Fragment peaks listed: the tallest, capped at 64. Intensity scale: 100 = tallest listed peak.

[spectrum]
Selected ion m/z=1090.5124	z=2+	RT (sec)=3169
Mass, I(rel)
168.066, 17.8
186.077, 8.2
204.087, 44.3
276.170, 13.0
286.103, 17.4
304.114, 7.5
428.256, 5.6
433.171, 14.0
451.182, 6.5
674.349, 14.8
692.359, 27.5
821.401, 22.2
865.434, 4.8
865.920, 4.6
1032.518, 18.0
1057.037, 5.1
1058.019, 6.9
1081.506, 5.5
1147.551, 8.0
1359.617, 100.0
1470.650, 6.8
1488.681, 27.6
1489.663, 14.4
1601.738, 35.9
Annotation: no ion series assigned
Suggested sequence: unknown
Measured neutral mass: 2179.010 Da

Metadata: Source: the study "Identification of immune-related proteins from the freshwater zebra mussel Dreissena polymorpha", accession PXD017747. Taxon: Dreissena polymorpha. The protease used was trypsin. Data were collected on Q Exactive HF.